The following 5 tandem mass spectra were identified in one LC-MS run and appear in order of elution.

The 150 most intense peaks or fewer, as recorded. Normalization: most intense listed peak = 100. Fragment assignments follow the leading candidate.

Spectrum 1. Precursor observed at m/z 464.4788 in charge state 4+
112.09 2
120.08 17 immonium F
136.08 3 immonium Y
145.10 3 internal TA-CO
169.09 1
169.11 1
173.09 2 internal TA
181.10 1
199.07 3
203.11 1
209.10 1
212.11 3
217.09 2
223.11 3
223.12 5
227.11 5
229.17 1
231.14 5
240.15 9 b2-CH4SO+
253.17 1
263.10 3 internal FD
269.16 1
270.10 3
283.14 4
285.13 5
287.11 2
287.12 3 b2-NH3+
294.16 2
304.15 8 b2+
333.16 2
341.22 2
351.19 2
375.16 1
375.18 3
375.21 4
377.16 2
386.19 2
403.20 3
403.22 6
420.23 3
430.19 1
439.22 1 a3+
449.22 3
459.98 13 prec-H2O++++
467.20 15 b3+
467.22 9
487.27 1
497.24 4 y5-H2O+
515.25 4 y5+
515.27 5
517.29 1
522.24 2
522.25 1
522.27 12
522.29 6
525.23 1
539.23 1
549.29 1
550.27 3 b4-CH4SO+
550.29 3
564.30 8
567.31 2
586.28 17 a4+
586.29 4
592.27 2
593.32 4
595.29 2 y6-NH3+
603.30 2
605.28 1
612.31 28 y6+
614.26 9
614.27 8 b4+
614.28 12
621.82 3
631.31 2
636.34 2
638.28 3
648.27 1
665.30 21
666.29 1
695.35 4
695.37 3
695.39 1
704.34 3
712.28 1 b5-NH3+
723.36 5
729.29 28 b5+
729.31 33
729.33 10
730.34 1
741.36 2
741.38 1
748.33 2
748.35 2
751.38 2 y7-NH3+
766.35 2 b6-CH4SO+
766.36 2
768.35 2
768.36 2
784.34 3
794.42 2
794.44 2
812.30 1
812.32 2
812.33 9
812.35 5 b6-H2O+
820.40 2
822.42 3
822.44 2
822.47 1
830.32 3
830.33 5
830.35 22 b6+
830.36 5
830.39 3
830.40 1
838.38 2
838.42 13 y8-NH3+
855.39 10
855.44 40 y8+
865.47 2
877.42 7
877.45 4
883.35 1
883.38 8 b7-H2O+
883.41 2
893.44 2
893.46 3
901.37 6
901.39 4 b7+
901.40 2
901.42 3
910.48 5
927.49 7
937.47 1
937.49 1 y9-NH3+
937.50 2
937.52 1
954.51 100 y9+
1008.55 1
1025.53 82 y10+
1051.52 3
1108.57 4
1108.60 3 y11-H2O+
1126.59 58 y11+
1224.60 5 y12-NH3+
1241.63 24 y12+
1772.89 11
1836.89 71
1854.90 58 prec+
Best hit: M(ox)RYFDTAVSRPGRGEP (confidence 0.99)
Modifications: oxidation on M1 | Elemental formula: C79H123N25O25S | Backbone bonds with an ion: 9 of 15

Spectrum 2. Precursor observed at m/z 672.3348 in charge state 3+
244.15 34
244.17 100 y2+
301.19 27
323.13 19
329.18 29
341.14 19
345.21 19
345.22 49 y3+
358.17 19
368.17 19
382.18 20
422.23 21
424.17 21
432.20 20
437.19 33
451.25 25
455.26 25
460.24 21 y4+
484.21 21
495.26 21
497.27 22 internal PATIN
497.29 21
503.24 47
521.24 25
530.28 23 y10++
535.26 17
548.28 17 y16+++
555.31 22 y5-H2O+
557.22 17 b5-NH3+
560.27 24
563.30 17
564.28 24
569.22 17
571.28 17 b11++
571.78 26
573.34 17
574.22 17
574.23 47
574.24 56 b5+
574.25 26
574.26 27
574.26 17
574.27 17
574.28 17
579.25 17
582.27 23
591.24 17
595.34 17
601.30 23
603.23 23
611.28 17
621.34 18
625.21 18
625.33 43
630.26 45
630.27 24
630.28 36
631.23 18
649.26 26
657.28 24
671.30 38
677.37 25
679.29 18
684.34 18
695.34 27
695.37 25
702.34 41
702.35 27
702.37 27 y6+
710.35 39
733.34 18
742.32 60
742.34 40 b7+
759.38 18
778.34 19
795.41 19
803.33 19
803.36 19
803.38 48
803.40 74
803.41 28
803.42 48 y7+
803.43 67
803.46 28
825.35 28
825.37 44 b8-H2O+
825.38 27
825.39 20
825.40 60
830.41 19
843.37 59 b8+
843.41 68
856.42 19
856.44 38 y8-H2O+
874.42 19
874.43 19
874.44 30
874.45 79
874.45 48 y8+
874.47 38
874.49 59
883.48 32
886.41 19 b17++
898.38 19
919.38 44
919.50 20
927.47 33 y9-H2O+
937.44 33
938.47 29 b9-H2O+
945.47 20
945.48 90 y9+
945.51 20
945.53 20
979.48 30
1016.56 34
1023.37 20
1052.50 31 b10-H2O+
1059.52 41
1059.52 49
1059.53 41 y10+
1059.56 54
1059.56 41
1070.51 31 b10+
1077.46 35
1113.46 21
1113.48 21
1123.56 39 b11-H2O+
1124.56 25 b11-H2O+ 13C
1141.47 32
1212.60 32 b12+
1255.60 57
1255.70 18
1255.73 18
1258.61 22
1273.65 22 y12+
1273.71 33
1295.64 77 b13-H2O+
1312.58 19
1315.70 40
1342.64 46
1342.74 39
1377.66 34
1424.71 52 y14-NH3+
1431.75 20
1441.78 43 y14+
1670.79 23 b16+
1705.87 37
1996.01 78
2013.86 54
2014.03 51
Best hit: DKESNPATINAATELDTPK (confidence 0.99)
Modifications: none | Elemental formula: C84H139N23O34 | Backbone bonds with an ion: 12 of 18

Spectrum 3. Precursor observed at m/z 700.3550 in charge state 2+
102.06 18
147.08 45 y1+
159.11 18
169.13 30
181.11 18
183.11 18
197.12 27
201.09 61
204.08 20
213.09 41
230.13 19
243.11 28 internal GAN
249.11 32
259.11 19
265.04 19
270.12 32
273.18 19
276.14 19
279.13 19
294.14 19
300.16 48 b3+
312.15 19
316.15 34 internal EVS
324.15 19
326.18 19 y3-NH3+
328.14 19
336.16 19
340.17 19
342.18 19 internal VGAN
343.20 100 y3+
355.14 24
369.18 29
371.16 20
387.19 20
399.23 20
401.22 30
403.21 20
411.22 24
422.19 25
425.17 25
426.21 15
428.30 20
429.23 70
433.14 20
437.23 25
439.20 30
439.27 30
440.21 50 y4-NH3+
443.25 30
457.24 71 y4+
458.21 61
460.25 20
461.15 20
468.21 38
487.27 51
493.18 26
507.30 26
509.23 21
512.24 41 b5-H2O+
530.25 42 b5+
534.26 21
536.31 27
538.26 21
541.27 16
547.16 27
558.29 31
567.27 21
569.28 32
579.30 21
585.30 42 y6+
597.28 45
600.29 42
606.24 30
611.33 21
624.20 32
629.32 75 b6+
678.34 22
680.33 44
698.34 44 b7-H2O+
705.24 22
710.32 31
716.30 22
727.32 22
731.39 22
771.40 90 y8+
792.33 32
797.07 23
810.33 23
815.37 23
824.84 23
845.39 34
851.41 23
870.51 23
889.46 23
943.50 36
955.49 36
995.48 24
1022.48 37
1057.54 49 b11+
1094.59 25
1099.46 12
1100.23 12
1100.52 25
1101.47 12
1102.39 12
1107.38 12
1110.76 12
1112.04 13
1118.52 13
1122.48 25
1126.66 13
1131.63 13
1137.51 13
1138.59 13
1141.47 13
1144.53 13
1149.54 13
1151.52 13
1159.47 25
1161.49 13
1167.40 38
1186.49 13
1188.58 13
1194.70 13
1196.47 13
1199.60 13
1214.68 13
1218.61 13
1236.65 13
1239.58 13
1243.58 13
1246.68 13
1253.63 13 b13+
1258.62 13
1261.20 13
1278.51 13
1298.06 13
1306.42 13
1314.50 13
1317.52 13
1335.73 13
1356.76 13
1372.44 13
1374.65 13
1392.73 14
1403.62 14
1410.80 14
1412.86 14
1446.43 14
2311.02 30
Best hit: AEVTEVSVGANPVQ (confidence 0.90)
Modifications: none | Elemental formula: C59H98N16O23 | Backbone bonds with an ion: 7 of 13

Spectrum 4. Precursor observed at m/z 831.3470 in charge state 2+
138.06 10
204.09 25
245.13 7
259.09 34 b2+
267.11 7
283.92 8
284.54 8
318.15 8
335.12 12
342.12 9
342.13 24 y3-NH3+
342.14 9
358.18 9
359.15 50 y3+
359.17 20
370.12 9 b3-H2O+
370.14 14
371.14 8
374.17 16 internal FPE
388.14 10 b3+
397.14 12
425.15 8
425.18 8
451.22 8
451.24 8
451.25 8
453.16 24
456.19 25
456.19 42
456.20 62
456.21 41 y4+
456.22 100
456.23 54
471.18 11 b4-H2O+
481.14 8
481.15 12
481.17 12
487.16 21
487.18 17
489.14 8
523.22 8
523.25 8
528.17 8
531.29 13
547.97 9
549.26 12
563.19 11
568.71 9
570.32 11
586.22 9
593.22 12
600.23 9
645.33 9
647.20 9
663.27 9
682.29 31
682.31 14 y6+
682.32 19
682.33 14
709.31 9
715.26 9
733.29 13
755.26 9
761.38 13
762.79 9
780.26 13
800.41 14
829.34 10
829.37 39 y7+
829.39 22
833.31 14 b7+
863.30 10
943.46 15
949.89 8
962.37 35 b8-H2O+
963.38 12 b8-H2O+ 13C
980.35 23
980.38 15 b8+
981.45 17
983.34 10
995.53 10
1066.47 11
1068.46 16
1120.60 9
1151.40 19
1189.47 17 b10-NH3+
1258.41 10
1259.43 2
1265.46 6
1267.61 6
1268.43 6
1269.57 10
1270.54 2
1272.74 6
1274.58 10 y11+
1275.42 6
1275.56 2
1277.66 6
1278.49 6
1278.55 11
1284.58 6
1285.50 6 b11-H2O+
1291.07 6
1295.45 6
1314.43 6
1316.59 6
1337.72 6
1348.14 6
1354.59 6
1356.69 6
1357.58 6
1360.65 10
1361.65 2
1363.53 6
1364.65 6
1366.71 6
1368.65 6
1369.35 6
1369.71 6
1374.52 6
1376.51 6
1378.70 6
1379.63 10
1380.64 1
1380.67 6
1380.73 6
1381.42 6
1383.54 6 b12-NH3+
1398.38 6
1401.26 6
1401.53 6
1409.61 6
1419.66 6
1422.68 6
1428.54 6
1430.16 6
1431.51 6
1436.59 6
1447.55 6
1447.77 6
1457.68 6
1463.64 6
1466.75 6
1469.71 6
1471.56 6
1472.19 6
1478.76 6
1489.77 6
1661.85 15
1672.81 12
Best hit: EEETETNFPEPPQD (confidence 0.90)
Modifications: none | Elemental formula: C70H100N16O31 | Backbone bonds with an ion: 6 of 13

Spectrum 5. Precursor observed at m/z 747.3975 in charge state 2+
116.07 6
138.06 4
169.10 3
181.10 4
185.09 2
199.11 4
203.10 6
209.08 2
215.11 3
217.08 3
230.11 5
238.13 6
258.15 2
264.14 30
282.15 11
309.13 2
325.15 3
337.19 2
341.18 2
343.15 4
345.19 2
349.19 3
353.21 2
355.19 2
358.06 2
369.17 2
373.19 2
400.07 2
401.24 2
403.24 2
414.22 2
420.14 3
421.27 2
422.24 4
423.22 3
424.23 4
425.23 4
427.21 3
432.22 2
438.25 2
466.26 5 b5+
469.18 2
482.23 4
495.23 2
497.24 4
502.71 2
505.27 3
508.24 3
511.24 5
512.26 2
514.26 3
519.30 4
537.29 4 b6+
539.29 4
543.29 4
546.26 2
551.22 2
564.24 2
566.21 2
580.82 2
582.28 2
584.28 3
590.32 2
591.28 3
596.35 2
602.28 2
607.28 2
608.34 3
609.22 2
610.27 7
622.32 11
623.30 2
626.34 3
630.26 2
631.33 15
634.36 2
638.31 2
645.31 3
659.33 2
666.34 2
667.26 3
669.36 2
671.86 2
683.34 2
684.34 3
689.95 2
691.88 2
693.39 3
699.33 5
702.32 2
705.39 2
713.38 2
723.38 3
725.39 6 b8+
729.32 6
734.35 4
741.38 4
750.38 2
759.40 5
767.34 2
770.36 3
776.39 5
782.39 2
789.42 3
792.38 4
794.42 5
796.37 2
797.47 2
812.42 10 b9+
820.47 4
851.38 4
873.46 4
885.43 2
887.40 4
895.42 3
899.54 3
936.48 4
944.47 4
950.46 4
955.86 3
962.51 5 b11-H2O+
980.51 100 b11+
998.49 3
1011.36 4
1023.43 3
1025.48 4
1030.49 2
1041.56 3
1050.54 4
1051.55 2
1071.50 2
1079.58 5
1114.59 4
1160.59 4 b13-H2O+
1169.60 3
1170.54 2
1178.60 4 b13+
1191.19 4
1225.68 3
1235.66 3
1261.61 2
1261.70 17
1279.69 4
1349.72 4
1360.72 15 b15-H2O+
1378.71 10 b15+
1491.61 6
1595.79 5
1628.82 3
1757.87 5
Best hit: APLPSASTSPAPTTVP (confidence 0.90)
Modifications: none | Elemental formula: C66H108N16O23 | Backbone bonds with an ion: 7 of 15

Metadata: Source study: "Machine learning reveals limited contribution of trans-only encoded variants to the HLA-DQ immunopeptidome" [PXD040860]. This sample is of Homo sapiens origin. Experimental condition: run type: fraction series; strain: IHW09052; material: HLA-homozygous B lymphoblastoid cells; medium: RPMI with 15% fetal bovine serum and sodium pyruvate; extract: HLA-DQ-bound peptides (SPVL3 antibody affinity eluate); fraction: RP-HPLC fraction 19. These peptides were analyzed without prior protease digestion. These spectra were measured on TripleTOF 5600.